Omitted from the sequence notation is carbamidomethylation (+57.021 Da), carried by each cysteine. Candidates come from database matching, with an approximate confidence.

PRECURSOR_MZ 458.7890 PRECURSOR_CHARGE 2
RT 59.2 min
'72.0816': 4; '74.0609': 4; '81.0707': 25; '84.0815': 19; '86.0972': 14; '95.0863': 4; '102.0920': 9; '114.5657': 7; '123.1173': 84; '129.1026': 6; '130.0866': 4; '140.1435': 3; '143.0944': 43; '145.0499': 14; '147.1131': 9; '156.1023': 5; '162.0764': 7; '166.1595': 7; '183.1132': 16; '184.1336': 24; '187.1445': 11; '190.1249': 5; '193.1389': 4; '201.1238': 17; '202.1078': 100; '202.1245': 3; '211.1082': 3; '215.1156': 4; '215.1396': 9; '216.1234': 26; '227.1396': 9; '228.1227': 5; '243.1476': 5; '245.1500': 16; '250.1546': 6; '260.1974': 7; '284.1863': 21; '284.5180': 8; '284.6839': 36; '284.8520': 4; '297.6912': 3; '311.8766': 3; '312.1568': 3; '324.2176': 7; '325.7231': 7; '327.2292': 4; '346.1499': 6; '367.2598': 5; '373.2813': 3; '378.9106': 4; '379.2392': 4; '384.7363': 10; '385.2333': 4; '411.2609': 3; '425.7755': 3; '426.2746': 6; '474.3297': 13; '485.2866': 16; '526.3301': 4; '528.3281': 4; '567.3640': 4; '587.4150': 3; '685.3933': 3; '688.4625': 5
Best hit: EVTITLLK, 90%
Molecular formula: C42H77N9O13; Calculated monoisotopic mass: 915.5641 Da; Precursor error: -0.7 ppm; Explained intensity: 16%; Cleavages seen: 6 of 7; Source protein: CS domain-containing protein (Esi_0000_0477, D8LBI6); Position in protein: 151-158; Taxon: Ectocarpus siliculosus; Observed mass: 915.563 Da
Ion assignments: 84.0815 immonium K-NH3; 201.1238 a2; 86.0972 immonium L/I; 474.3297 y4; 147.1131 y1; 260.1974 y2; 129.1026 y1-H2O; 688.4625 y6; 72.0816 immonium V; 130.0866 y1-NH3; 74.0609 immonium T; 587.4150 y5; 312.1568 b3-H2O; 211.1082 b2-H2O; 373.2813 y3

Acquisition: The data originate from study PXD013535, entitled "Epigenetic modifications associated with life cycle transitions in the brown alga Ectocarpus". Material from Ectocarpus siliculosus was analysed. Sample conditions: strain: Ec32; material: histones from isolated nuclei; extract: acid-extracted histones, SDS-PAGE gel band, protease digest. The proteins were cleaved with trypsin. These are HCD spectra acquired on Q Exactive HF-X.